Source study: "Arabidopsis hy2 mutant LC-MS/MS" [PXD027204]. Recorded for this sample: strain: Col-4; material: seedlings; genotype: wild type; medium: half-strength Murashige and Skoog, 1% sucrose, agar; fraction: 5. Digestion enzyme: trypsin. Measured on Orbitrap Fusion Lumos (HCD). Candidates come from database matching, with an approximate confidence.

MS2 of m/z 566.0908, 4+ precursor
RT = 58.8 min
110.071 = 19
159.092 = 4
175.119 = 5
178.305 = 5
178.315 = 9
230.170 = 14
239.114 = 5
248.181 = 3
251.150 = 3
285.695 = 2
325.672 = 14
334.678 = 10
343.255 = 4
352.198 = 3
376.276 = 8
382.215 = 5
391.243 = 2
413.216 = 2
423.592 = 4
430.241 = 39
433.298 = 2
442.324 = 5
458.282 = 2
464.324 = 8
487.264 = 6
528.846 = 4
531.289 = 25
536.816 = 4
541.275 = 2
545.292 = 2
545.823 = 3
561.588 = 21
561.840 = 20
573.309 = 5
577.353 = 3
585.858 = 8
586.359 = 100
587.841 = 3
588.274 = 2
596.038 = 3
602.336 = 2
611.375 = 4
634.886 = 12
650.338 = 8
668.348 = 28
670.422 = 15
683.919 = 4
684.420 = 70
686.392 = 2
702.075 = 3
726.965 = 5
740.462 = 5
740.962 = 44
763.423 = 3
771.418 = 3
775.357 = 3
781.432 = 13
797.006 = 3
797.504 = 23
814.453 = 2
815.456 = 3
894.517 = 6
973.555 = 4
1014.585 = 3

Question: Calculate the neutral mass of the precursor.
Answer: In daltons, 2260.334, from (m/z − 1.00728) × 4.

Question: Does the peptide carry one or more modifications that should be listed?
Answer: Yes, the peptide is modified: a TMT 6/10/11-plex tag on the N-terminus and a TMT 6/10/11-plex tag on K4.

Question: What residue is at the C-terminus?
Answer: Arginine [R].

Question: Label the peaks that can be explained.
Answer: {"586.359": "b6(2+)", "684.420": "b8(2+)", "740.962": "b9(2+)", "430.241": "y4", "668.348": "y6", "531.289": "y5", "797.504": "b10(2+)", "561.588": "prec-18(4+)", "561.840": "prec-17(4+)", "110.071": "imm. H", "230.170": "tag ion", "325.672": "y6-18(2+)", "781.432": "y7", "634.886": "b7(2+)", "334.678": "y6(2+)", "650.338": "y6-18", "464.324": "b4(2+)", "894.517": "y8", "442.324": "b2", "382.215": "y7-18(2+)", "239.114": "HT internal", "175.119": "y1", "611.375": "b12(3+)", "343.255": "b1", "528.846": "b5(2+)", "536.816": "y10-18(2+)", "251.150": "LH internal", "352.198": "LHT internal", "545.823": "y10(2+)", "763.423": "y7-18", "577.353": "b6-18(2+)", "602.336": "K(tmt)ED internal", "413.216": "y4-17"}

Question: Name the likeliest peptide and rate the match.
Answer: (tmt)-LVQK(tmt)EDPVILHTPTGR (confidence 99%)

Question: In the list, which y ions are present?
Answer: y1, y4, y5, y6, y7, y8 and y10.

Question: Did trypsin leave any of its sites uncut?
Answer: 1, located after K4.

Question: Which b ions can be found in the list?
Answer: b1, b2, b4, b5, b6, b7, b8, b9, b10 and b12.

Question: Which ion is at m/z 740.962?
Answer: Peak m/z 740.962 -> b9(2+): the first 9 residues (LVQKEDPVI), charge 2+.